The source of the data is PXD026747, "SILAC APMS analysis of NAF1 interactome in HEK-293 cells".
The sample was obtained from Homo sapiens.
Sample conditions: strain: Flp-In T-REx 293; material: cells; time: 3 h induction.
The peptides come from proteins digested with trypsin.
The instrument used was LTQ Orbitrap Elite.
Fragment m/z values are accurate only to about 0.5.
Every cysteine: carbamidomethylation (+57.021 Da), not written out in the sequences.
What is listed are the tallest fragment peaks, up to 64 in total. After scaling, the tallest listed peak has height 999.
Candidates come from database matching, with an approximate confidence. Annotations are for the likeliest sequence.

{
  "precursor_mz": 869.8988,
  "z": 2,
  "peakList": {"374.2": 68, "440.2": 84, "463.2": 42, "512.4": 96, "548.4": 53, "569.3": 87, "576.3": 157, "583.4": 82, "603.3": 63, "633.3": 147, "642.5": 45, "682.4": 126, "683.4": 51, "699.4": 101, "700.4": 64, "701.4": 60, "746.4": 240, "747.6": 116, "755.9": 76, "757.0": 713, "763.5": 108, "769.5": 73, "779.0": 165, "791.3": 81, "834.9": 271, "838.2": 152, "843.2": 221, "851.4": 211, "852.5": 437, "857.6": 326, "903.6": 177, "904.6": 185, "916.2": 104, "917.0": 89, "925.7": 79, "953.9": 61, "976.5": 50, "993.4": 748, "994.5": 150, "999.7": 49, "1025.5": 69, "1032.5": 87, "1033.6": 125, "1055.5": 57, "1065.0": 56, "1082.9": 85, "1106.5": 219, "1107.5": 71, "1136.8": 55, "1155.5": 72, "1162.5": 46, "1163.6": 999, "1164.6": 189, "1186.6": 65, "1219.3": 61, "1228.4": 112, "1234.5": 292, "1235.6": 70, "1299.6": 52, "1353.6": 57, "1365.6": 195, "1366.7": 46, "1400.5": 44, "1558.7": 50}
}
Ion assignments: 440.2 y(4), 603.3 y(5) +Y, 763.5 y(6) +C, 993.4 y(8) +DD, 1106.5 y(9) +I, 1163.6 y(10) +G, 1234.5 y(11) +A, 1365.6 y(12) +M, 757.0 y(13)(2+) +M[+15.9949], 374.2 b(3) +LLM[+15.9949], 576.3 b(5) +MA, 633.3 b(6) +G, 746.4 b(7) +I, 976.5 b(9) +DD, 1299.6 b(11) +CY, 1400.5 b(12) +T, 1558.7 b(14) +SA, 548.4 a(5), 994.5 y(8) isotope, 1107.5 y(9) isotope, 1164.6 y(10) isotope, 1235.6 y(11) isotope, 1366.7 y(12) isotope
Assignment: LLM[+15.9949]MAGIDDCYTSAR[+6.0201]
P(correct): 0.98
Could also be: none found
PTMs: oxidation on M3 and a heavy SILAC label on R15
Elemental formula: C65[13C]6H117N19O25S3
Monoisotopic mass: 1737.7831 Da
Error: -0.1 ppm
Matched intensity: 51%
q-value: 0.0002
Organism: Homo sapiens
Neutral mass: 1737.783 Da
Order not fixed by the main ion series: S13-A14